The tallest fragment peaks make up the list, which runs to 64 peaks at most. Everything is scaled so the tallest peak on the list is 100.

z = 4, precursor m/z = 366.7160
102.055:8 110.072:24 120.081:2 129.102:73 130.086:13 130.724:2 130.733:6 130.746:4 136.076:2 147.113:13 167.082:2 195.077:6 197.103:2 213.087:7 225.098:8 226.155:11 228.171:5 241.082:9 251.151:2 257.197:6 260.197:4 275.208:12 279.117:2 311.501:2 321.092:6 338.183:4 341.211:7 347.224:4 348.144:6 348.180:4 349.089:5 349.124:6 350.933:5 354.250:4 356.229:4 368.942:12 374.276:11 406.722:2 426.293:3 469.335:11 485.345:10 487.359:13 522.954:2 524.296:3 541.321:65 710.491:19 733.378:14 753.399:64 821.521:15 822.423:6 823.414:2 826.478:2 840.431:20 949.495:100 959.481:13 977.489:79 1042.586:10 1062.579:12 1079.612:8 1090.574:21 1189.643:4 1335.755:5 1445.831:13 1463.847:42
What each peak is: 147.113 [y1 +K]; 275.208 [y2 +K]; 374.276 [y3 +V]; 487.359 [y4 +I]; 356.229 [y6++ +SH]; 826.478 [y7 +D]; 426.293 [b3 +RLR]; 541.321 [b4 +D]; 753.399 [b6 +PD]; 840.431 [b7 +S]; 977.489 [b8 +H]; 1090.574 [b9 +I]; 1189.643 [b10 +V]; 129.102 [y1-H2O]; 130.086 [y1-NH3]; 257.197 [y2-H2O]; 347.224 [y6-H2O++]; 524.296 [b4-NH3]; 822.423 [b7-H2O]; 959.481 [b8-H2O]; 949.495 [a8]; 1062.579 [a9]; 1463.847 [parent]; 197.103 [int SH-CO]; 213.087 [int DP]; 225.098 [int SH]; 228.171 [int VK]; 251.151 [int HI]; 338.183 [int SHI]; 110.072 [imm(H)]
Plausible peptides:
#1 RLRDPDSHIVKK | confident
Error: -1.3 ppm
Intensity explained: 74%
Bond coverage: 9 of 11
Protein match: KIF-binding protein (KIFBP, Q96EK5)
Location: 494-505
Protein's organism: Homo sapiens
Precursor neutral mass: 1462.835 Da
Residues the ladder does not order: R1-R3

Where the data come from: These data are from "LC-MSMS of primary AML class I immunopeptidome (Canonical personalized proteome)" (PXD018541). Taxon: Homo sapiens. Enzyme field: none; sample not digested. Instrument for these spectra: Q Exactive HF.